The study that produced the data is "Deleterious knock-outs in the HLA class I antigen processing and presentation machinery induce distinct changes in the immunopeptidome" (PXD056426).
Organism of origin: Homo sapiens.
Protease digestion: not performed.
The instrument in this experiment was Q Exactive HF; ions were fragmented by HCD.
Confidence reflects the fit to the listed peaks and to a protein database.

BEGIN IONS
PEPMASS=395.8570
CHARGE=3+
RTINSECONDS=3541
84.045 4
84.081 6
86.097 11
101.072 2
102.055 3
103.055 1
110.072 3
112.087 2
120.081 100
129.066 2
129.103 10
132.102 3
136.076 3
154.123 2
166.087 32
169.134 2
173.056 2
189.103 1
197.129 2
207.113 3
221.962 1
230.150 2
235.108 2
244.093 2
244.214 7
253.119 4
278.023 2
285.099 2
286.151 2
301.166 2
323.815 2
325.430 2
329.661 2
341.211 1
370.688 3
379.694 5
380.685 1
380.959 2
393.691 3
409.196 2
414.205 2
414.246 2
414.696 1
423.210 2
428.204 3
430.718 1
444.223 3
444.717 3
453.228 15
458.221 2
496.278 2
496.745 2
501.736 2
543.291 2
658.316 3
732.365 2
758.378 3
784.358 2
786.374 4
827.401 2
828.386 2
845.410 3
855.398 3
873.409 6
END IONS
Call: REKEDGAFSF [almost certain, 99%]
Mods: none
Error: +2.5 ppm
Bond coverage: 7 of 9
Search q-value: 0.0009
Organism: Homo sapiens
Measured neutral mass: 1184.549 Da
Residues the ladder does not order: R1-E2, G6-A7
Fragment assignments: 84.05 is immonium E-H2O, 84.08 is immonium K-NH3, 101.07 is internal-GA-CO, 102.06 is immonium E, 112.09 is immonium R-NH3, 120.08 is immonium F, 129.07 is internal-GA, 166.09 is y1, 173.06 is internal-DG, 235.11 is y2-H2O, 244.09 is internal-DGA, 253.12 is y2, 286.15 is b2, 329.66 is b5^2, 393.69 is b7^2, 414.25 is b3, 458.22 is b8-H2O^2, 501.74 is b9-H2O^2, 543.29 is b4, 658.32 is b5, 758.38 is a7, 786.37 is b7